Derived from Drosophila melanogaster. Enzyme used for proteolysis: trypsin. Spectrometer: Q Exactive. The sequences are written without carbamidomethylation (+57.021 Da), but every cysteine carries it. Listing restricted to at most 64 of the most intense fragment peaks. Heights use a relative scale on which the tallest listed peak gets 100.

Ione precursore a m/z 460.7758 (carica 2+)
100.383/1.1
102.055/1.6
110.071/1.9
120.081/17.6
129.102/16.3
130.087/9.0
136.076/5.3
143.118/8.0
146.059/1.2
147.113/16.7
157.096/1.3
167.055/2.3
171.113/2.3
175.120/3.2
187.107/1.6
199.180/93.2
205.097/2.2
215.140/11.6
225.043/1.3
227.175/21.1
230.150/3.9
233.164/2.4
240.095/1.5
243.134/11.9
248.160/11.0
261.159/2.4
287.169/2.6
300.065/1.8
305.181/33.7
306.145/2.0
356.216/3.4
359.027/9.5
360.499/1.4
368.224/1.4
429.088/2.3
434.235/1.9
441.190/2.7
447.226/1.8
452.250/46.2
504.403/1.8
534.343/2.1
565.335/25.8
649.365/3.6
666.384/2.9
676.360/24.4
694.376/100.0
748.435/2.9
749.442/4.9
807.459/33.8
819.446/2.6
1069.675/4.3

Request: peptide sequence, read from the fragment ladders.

A precursor at m/z 460.7758 with charge 2+ means a neutral mass of 919.537 Da.

The y ions, taken from the C-terminus, build up from water plus a proton (19.018):
y1 147.113: +128.095 = K
y2 248.160: +101.047 = T
y3 305.181: +57.021 = G
y4 452.250: +147.069 = F
y5 565.335: +113.085 = L/I
y6 694.376: +129.041 = E
y7 807.459: +113.083 = L/I
Last y ion to whole peptide (MH+): 113.09 = L/I

b ladder, starting at 1.007 for a proton, read from the N-terminus:
b2 227.175: +226.168 = a mass that would fit L/I + L/I
b3 356.216: +129.041 = E

For the matched peptide, LLEIFGTK, the calculated mass is 919.538 Da. The steps do not tell L from I, so the letters chosen there are not shown by the ladders.

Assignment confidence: 0.99
Peak assignments: 694.376 = y6; 199.180 = a2; 452.250 = y4; 807.459 = y7; 305.181 = y3; 565.335 = y5; 676.360 = y6-H2O; 227.175 = b2; 120.081 = imm(F); 147.113 = y1; 129.102 = y1-H2O; 243.134 = int(LE); 215.140 = int(LE-CO); 248.160 = y2; 130.087 = y1-NH3; 230.150 = y2-H2O; 356.216 = b3; 287.169 = y3-H2O; 261.159 = int(IF); 233.164 = int(IF-CO); 205.097 = int(FG); 306.145 = int(FGT); 434.235 = y4-H2O; 447.226 = int(EIFG); 102.055 = imm(E)